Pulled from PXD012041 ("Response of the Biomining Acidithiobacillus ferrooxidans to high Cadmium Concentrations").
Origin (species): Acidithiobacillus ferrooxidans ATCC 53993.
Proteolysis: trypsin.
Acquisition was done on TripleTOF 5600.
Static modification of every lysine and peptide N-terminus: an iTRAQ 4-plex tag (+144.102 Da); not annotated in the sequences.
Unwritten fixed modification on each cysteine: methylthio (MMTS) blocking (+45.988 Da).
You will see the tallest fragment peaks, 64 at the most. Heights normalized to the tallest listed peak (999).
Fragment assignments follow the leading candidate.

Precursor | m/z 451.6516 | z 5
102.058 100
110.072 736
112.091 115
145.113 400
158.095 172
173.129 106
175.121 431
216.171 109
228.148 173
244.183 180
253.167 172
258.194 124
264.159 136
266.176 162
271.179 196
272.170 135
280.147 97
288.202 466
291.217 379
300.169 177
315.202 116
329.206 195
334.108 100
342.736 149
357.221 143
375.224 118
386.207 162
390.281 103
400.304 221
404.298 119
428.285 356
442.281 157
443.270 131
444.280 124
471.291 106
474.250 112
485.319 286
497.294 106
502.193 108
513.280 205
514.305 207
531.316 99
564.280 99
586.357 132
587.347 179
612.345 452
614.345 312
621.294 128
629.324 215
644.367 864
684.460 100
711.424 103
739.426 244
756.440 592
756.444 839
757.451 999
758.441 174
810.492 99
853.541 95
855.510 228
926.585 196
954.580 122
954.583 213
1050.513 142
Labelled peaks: y1 +R = 175.121 | y4++ +SLR = 266.176 | y9 = 1050.513 | b1 +V = 244.183 | b5 = 756.444 | b6 +V = 855.510 | b7 +V = 954.583 | b12++ = 739.426 | y1-NH3 = 158.095 | y4-NH3 = 514.305 | int MDS = 334.108 | int IRQD = 513.280 | immonium H = 110.072
Assignment: VIRQDVVIHSGEMDSLRR (confidence 90%)
Chemical formula: C92[13C]3H164N31[15N]O29S; Mass error: +3.7 ppm; Intensity explained: 27%; Cleavages seen: 8 of 17; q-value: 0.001; Source protein: Translation initiation factor IF-2 (infB, B7J4D4); Observed mass: 2253.222 Da